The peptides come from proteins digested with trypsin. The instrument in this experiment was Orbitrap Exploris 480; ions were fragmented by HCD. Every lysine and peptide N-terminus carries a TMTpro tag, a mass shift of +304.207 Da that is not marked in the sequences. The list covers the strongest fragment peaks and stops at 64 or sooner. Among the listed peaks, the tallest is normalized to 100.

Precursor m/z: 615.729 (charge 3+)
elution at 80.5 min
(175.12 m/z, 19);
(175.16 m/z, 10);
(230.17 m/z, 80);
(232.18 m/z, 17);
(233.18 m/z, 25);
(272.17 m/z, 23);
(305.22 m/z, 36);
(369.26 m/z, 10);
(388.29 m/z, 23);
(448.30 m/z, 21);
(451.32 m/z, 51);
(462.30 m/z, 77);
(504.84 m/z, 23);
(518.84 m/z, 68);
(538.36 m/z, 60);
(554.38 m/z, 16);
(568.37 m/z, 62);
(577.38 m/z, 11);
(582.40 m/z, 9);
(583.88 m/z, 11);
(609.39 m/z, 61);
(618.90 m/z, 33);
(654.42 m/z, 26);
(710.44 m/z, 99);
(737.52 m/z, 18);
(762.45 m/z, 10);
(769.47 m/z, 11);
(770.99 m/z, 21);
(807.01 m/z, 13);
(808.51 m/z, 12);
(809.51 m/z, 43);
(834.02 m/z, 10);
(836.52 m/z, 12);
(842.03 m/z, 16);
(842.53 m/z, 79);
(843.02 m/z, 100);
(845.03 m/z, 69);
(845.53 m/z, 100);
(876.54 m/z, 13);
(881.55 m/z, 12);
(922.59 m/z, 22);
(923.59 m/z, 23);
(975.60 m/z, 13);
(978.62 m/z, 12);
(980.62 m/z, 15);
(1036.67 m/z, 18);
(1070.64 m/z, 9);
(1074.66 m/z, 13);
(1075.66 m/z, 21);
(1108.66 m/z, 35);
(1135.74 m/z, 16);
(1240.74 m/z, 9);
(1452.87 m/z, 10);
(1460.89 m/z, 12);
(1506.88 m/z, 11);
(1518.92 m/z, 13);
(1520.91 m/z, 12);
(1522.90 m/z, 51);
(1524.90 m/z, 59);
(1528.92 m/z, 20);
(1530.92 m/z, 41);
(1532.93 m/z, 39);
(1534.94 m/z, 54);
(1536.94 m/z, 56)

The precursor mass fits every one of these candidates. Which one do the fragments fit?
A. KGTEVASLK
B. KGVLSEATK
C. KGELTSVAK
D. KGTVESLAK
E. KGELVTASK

KGELVTASK, choice E. Count the b and y ions that match: 5 for A, 4 for B, 10 for C, 5 for D and 17 for E.

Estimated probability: 0.99
Annotated peaks:
305.22  cleaved tag
369.26  b1^2
451.32  y1
462.30  b3^2
518.84  b4^2
538.36  y2
568.37  b5^2
609.39  y3
618.90  b6^2
654.42  b7^2
710.44  y4
737.52  b1
809.51  y5
922.59  y6
923.59  b3
1036.67  b4
1108.66  y8
1135.74  b5